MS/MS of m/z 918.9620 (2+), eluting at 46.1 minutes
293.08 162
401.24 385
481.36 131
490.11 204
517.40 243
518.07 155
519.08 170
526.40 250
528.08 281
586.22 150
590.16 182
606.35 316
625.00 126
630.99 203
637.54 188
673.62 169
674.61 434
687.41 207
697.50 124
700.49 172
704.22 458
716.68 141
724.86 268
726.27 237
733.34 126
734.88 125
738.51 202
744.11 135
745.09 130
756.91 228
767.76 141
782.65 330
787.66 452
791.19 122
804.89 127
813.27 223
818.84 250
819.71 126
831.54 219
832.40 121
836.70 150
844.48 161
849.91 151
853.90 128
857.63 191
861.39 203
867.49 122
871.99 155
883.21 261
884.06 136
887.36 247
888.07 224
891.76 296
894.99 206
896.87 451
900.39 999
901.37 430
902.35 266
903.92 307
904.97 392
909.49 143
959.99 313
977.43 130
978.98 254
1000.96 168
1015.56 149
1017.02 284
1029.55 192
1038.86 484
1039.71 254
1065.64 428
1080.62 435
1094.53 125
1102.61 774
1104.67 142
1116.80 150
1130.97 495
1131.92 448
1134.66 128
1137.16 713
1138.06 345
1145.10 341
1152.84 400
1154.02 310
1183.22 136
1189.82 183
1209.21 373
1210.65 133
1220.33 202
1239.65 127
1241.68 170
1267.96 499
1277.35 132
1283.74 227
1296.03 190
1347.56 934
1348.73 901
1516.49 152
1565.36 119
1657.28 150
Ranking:
#1 SLGMTPIC[+57.0215]PAFSGFVPR, probability 90%
Modified residues: carbamidomethylation on C8 | Formula: C83H129N21O22S2 | Error: +1.7 ppm | Intensity explained: 12% | Bond coverage: 5 of 16 | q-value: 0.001 | From protein: Alpha-N-acetylglucosaminidase (Amuc_0060, B2ULB7) | Residues: 233-249 | Order not shown by the fragments: S1-M4, P6-I7, P9-G13, F14-R17
Marked peaks: b5 = 490.11, y4 = 518.07, y12^2 = 674.61, b7 = 700.49, y13^2 = 724.86, y9 = 977.43, y12 = 1347.56, y12 13C = 1348.73

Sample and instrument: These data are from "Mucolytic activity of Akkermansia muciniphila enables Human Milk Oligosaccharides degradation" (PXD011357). The sample is from Akkermansia muciniphila ATCC BAA-835. The study asks whether Akkermansia muciniphila can grow on human milk and degrade human milk oligosaccharides using its mucin-degrading enzymes. Label-free proteomics compared cells grown in basal medium with purified mucin (15 h) against cells grown with 10% human milk (48 h), with 4 biological replicates each and each gel lane cut into three slices. The sample: strain: Muc T (ATCC BAA-835); material: cells; genotype: wild type; medium: basal medium with 0.5% purified mucin; time: 15 h. Digestion enzyme: trypsin. Recorded with CID fragmentation (instrument: LTQ Orbitrap). Fragments were measured at unit resolution, so match them within 0.5 m/z.